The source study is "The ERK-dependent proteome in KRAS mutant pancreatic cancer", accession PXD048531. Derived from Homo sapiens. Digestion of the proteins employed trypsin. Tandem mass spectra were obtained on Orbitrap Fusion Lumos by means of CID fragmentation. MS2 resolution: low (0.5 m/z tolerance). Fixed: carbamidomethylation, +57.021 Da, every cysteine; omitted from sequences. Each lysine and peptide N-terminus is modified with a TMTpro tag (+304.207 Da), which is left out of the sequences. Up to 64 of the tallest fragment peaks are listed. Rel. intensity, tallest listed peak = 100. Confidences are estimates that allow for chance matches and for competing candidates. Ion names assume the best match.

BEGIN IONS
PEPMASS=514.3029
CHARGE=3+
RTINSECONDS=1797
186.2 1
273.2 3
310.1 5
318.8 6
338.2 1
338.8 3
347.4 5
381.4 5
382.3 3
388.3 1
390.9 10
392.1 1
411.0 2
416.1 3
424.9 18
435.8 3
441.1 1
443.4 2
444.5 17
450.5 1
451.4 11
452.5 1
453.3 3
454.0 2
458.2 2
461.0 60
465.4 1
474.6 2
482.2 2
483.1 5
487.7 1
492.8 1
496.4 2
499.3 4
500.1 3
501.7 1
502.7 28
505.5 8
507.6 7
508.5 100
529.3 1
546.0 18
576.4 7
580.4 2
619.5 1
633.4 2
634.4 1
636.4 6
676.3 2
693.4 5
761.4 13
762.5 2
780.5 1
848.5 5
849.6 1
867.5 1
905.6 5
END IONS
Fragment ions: 451.4 [y1], 636.4 [y3], 318.8 [y3++], 693.4 [y4], 347.4 [y4++], 390.9 [y5++], 505.5 [b2], 576.4 [b3], 761.4 [b5], 381.4 [b5++], 848.5 [b6], 424.9 [b6++], 905.6 [b7], 453.3 [b7++], 546.0 [b9++], 444.5 [b7-H2O++], 452.5 [y1 13C], 849.6 [b6 13C]
Putative peptide: SLAGQSGQGK
Probability: 0.99
Mods: only the fixed ones; Chemical formula: C53[13C]14H115N15[15N]4O21; Calculated mass: 1539.8866 Da; Share of listed intensity explained: 35%; Organism: Homo sapiens; Neutral mass: 1539.887 Da